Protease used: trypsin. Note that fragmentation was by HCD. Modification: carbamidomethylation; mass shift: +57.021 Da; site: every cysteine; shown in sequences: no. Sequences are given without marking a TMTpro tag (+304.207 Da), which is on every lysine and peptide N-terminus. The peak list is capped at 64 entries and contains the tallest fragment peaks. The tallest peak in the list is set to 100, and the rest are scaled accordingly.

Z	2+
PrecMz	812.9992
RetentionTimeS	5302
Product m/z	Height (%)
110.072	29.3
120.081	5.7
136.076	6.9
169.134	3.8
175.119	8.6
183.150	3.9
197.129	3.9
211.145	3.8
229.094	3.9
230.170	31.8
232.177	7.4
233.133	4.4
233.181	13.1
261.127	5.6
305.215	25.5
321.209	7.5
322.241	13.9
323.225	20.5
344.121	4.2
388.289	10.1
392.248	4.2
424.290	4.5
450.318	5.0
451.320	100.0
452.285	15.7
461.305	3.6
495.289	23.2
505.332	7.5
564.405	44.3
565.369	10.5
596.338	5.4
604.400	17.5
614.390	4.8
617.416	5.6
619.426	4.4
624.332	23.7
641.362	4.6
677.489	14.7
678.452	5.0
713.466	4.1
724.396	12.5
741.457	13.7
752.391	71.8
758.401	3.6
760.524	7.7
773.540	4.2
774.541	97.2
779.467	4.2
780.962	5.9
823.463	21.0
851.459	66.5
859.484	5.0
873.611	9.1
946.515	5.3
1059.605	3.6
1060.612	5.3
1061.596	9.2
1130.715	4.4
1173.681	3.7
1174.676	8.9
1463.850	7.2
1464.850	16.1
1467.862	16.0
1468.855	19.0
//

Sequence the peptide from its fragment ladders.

The precursor sits at m/z 812.9992 with charge 2+, so the neutral mass is 1623.984 Da.

Starting from water plus a proton (19.018), the y series reads from the C-terminus:
y1 451.320: +432.302 = K(+304.21)
y2 564.405: +113.085 = L/I
y3 677.489: +113.084 = L/I
y4 774.541: +97.052 = P
y5 873.611: +99.070 = V
y7 1130.715: +257.104 = a mass that would fit A + W, or E + Q
MH+ minus the last y ion: 494.28 = W(+3.99) with the terminal +304.21

Starting from a proton (1.007), the b series reads from the N-terminus:
b1 495.289: +494.282 = W(+3.99) with the terminal +304.21
b2 624.332: +129.043 = E
b3 752.391: +128.059 = Q
b4 851.459: +99.068 = V
b6 1061.596: +210.137 = a mass that would fit L/I + P
b7 1174.676: +113.080 = L/I
How far from the last b ion to MH+ minus water? 432.30 = K(+304.21)

matched_peptide = W[+3.9949]EQVPLIK; calculated_mass = 1623.985 Da. Caveat: nothing in these steps tells L from I.

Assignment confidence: high, 90%
Fragment matches: 169.134 [internal VP-CO] | 183.150 [internal PL-CO] | 197.129 [internal VP] | 211.145 [internal PL] | 305.215 [whole tag] | 451.320 [y1] | 495.289 [b1] | 564.405 [y2] | 596.338 [a2] | 624.332 [b2] | 677.489 [y3] | 724.396 [a3] | 752.391 [b3] | 774.541 [y4] | 823.463 [a4] | 851.459 [b4] | 873.611 [y5] | 1061.596 [b6] | 1130.715 [y7] | 1174.676 [b7]